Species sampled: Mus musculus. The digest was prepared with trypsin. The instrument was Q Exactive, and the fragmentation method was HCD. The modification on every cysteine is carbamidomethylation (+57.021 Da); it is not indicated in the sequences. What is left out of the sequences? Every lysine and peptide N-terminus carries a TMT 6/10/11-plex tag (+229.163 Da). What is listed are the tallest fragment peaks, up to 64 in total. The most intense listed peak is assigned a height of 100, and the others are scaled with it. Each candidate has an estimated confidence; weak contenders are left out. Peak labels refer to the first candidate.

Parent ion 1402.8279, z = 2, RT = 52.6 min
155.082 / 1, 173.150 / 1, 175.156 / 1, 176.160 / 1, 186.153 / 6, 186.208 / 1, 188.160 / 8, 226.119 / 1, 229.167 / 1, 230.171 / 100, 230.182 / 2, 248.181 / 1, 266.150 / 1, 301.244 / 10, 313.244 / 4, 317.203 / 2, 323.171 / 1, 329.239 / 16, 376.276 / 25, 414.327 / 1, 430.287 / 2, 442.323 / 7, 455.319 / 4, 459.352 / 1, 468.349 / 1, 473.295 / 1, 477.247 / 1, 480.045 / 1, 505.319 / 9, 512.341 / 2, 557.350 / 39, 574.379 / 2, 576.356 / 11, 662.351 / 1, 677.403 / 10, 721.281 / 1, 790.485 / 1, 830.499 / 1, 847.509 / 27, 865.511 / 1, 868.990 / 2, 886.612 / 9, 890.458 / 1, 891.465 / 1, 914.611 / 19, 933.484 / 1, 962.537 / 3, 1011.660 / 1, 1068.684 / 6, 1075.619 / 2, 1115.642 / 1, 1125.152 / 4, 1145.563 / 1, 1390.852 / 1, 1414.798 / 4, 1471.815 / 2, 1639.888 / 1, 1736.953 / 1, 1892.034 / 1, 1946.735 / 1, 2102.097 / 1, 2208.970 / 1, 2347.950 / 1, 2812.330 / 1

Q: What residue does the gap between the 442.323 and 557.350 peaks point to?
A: The difference is 115.027, which corresponds to aspartate (D), residue mass 115.027.

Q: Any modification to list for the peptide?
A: Yes. On the peptide: deamidation on N15.

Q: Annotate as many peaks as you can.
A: 376.28: y1+ +K | 505.32: y2+ +E | 576.36: y3+ +A | 677.40: y4+ +T | 790.49: y5+ +L | 847.51: y6+ +G | 962.54: y7+ +N(+0.98) | 1075.62: y8+ +I | 1414.80: y11+ +PLE | 1471.82: y12+ +G | 1736.95: y15+ +PPA | 868.99: y15++ | 329.24: b1+ +V | 442.32: b2+ +L | 557.35: b3+ +D | 914.61: b4+ +K | 1011.66: b5+ +P | 1068.68: b6+ +G | 1390.85: b10+ | 865.51: b13++ +PLE | 1115.64: y18-H2O++ | 301.24: a1+ | 414.33: a2+ | 886.61: a4+ | 155.08: int. PG | 226.12: int. PAG | 266.15: int. PPA | 323.17: int. GPPA | 455.32: int. KP | 473.30: int. DK | 477.25: int. PGPPAG | 512.34: int. KPG | 230.17: intact tag

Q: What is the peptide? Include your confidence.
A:
1. VLDKPGPPAGPLEIN(+0.98)GLTAEK (prob. 99%)